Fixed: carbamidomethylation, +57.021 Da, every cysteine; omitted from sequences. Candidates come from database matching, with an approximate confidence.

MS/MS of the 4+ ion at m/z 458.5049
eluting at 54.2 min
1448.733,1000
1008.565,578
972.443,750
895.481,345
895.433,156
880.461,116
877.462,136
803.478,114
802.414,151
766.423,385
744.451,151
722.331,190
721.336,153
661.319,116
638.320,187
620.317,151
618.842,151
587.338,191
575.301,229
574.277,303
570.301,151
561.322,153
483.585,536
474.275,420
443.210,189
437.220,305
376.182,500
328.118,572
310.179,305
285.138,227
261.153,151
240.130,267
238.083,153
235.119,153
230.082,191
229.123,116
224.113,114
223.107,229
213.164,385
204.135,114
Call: LVGIPDDIIEKGRDYK
Assignment confidence: 99%
Theoretical neutral mass: 1829.9887 Da
Matched intensity: 42%
Order taken from the database: L1-V2, G3-I4, P5-D6, I9-E10, G12-D14, Y15-K16
Peak identities: y12+ at 1448.733, y8+ at 1008.565, internal-PDD at 328.118, y12+++ at 483.585, b2+ at 213.164, y6+ at 766.423, y2+ at 310.179, y5+ at 638.320, y9++ at 561.322, y10++ at 618.842, y5-H2O+ at 620.317, y7-H2O+ at 877.462

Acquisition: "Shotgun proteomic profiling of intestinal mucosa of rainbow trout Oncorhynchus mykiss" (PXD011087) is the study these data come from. The sample derives from Oncorhynchus mykiss. Conditions of this sample: material: posterior intestinal mucosa; treatment: Yersinia ruckeri biotype 2 (A7959-11) bath exposure; time: 3 days post exposure; extract: FASP tryptic digest. Protease used: trypsin. Analysis was carried out on TripleTOF 5600.